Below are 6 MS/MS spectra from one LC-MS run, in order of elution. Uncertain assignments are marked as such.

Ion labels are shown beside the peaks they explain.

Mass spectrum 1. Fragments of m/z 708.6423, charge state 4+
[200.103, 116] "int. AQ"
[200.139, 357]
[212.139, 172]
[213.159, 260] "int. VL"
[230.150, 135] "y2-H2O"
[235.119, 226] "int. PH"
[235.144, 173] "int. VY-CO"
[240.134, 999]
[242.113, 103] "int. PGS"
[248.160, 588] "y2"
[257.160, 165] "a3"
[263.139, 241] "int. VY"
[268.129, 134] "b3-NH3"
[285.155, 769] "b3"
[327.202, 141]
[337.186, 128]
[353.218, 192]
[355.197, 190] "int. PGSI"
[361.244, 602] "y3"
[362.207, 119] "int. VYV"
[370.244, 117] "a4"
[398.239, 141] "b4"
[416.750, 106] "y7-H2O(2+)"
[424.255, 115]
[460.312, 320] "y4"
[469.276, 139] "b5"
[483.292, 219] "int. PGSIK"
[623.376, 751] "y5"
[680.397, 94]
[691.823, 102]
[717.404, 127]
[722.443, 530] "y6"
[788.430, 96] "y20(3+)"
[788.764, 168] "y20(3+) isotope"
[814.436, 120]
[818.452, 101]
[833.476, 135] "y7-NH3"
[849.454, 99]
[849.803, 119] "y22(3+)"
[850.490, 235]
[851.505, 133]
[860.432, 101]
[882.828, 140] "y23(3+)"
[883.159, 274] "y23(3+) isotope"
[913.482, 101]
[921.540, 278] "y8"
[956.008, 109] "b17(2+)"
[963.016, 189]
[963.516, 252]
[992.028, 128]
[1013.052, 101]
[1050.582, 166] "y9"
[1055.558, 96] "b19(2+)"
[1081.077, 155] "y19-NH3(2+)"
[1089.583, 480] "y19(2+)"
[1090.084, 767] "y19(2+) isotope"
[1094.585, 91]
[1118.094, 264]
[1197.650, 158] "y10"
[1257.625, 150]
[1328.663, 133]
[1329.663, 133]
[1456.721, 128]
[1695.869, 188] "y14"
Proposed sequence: GQVLAK(cam)PGSIKPHTYFEAQVYVLTK
Conf.: 0.45
Other contenders: GQVLAKPGSIK(cam)PHTYFEAQVYVLTK [0.20]; GQVLAKPGSIKPH(cam)TYFEAQVYVLTK [0.05]
The site of the modification is ambiguous.

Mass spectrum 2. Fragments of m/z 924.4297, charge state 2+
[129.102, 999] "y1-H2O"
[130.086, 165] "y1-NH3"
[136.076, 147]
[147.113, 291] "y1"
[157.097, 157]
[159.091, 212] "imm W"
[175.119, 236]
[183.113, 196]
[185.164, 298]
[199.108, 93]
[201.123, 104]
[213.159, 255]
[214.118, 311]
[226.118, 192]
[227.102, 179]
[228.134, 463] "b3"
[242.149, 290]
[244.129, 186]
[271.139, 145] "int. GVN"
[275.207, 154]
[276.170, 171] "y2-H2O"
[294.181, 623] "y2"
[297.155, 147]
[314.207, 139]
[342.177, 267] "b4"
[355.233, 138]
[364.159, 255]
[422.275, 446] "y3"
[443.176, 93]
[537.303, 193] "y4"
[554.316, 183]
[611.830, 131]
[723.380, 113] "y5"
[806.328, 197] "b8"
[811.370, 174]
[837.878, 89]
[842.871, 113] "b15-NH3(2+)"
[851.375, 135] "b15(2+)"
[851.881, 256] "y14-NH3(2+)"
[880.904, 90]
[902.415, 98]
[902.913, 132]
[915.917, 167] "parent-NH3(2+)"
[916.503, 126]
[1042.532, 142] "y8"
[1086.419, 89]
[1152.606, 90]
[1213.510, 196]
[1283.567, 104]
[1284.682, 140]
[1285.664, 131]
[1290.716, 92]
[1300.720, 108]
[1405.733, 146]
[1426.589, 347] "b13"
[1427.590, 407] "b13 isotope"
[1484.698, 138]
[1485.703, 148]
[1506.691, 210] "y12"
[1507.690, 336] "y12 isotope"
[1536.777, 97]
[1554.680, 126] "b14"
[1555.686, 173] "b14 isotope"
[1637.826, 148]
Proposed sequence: AGVNPETDFATWDKFK with a sodium ion in place of a proton (+21.982 Da); the site is not settled
Conf.: 0.90

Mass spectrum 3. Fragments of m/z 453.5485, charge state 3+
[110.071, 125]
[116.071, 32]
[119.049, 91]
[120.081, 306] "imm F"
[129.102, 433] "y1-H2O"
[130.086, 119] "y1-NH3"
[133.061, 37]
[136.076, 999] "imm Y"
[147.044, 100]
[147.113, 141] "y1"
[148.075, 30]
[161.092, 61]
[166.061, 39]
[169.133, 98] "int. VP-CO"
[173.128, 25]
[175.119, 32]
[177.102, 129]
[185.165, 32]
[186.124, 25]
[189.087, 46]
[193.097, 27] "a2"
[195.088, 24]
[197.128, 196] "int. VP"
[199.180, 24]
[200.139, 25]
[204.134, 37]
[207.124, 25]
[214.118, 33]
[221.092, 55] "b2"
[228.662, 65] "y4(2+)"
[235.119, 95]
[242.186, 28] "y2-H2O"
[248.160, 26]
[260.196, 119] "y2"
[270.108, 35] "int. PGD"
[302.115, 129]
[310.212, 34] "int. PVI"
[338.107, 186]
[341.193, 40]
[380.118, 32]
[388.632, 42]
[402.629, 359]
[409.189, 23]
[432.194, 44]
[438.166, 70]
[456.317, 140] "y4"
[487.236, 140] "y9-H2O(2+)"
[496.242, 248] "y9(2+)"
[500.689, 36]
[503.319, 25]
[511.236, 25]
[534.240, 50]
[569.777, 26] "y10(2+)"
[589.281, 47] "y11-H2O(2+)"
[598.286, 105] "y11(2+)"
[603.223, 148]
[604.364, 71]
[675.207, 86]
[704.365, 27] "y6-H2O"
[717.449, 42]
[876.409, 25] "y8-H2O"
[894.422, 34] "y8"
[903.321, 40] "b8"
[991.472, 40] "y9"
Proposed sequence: YGFPGDEVPVIK, carrying a calcium ion in place of two protons (+37.947 Da) at an undetermined site
Conf.: 0.90

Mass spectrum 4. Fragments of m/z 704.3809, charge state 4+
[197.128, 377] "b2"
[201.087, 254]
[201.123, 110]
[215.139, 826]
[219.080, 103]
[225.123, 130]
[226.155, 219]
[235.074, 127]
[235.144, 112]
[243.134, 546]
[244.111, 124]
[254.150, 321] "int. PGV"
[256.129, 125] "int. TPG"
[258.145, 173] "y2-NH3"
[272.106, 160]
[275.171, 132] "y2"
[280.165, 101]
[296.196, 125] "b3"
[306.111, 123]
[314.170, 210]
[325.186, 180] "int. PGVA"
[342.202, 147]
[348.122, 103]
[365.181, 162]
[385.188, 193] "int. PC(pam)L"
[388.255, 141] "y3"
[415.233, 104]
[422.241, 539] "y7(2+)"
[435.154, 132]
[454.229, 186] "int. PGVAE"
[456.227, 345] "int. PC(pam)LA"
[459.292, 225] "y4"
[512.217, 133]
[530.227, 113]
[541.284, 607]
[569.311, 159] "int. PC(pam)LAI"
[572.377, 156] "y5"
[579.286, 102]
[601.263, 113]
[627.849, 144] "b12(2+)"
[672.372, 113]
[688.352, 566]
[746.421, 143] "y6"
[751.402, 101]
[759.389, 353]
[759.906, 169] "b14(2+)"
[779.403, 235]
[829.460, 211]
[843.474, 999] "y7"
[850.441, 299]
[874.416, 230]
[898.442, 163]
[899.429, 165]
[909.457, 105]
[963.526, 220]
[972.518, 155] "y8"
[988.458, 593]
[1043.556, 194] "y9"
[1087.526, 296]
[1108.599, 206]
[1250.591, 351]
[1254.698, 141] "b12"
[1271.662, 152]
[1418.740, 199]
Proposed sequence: VPVSTKEELSLAYTPGVAEPC(pam)LAIQK
Conf.: 0.40

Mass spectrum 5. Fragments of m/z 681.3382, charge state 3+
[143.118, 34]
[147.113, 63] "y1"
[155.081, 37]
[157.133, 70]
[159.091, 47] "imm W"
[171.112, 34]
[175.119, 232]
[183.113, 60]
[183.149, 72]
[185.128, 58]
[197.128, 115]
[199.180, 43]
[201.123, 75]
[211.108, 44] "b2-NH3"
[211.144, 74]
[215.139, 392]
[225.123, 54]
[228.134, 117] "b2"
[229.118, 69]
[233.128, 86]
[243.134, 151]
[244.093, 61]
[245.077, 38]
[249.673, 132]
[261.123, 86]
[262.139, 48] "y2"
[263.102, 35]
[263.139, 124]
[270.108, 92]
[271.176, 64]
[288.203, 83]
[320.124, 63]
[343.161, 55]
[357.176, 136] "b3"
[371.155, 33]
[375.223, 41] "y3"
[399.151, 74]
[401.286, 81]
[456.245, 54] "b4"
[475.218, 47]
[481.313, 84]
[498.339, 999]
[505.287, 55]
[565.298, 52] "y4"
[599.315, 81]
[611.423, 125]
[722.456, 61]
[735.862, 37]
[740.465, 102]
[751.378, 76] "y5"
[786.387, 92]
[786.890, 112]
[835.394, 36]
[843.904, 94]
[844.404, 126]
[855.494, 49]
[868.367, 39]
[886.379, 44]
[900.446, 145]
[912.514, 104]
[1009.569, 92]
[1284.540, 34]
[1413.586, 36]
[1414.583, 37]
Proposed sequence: LNEVPYVDM(ox)TLWW(kyn)LDK
Conf.: 0.40

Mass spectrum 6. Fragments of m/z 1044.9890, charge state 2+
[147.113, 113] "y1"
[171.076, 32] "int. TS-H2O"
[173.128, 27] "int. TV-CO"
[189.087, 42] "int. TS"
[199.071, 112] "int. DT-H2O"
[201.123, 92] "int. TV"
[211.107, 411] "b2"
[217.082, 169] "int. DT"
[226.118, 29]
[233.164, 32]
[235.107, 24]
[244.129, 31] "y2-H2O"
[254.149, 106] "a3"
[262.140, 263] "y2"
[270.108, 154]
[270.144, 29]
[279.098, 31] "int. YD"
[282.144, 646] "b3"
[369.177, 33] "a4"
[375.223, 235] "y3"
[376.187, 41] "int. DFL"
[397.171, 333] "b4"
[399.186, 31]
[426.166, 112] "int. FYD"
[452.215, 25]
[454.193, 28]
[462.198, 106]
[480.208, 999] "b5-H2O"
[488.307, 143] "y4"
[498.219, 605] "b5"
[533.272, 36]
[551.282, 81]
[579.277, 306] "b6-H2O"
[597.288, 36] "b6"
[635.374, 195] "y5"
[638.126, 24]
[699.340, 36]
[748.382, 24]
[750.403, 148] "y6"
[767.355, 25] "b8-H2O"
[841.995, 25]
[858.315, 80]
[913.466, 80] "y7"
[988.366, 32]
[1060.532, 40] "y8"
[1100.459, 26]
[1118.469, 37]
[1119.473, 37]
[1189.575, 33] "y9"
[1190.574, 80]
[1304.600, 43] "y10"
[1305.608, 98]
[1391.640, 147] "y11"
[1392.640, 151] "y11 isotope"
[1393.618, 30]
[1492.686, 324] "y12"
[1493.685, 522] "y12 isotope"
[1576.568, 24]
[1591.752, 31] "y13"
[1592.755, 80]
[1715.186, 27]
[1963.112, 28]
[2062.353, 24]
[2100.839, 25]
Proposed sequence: LN(-nh3)ADTVTSDEFYDFLIDK
Conf.: 0.75

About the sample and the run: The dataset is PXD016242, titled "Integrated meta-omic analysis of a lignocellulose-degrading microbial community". The protein sample was treated with trypsin for digestion. Run on Q Exactive, fragmented with HCD.